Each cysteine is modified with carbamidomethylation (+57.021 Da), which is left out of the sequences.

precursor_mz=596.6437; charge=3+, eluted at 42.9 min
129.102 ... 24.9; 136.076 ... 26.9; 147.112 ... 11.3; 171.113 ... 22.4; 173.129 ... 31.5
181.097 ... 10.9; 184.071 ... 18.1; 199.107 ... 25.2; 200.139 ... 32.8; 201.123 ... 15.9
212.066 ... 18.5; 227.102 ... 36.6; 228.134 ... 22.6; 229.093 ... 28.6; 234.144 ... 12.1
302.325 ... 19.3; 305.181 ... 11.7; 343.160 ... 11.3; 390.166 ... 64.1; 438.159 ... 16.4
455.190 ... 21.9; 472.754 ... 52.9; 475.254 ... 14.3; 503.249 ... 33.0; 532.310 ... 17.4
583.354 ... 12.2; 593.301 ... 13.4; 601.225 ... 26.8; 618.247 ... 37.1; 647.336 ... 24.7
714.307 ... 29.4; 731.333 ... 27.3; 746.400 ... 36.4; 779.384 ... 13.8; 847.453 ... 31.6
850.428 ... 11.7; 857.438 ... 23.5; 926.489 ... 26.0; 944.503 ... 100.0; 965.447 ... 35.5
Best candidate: NNPEYIIPTVDNLASK
Probability correct: 99%
Close rivals: none
PTMs: none
Molecular formula: C79H126N20O27
Monoisotopic mass: 1786.9101 Da
Precursor mass error: -0.5 ppm
Share of listed intensity explained: 75%
Protein match: pyruvate dehydrogenase (NADP(+)) (QR46_1528, A0A132NWP1)
Protein positions: 991-1006
Taxon: Giardia duodenalis
Neutral mass: 1786.909 Da
Peak assignments:
y1: 147.112
y2: 234.144
y3: 305.181
y5: 532.310
y6: 647.336
y7: 746.400
y8: 847.453
y9: 944.503
y9++: 472.754
b2: 229.093
b4: 455.190
b5: 618.247
b6: 731.333
y1-H2O: 129.102
y4-NH3++: 201.123
y9-H2O: 926.489
b2-NH3: 212.066
b4-NH3: 438.159
b5-NH3: 601.225
b6-NH3: 714.307
internal-PT-CO: 171.113
internal-PT-H2O: 181.097
internal-PT: 199.107
internal-PE: 227.102
internal-PEY: 390.166
internal-PEYI: 503.249
Y immonium: 136.076
Probably mixed in: NLDAWFEAAR, 2+, precursor 596.79. Ions: b2 228.134, b3 343.160, y5 593.301, y6 779.384, y8 965.447

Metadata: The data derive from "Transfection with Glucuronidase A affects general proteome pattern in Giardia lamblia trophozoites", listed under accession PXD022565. Source species: Giardia duodenalis assemblage B. Recorded for this sample: strain: WBC6; material: trophozoites; genotype: wild type (untransfected); medium: modified TYI-S-33. Enzyme: trypsin. Instrument: Q Exactive HF (fragmentation by HCD).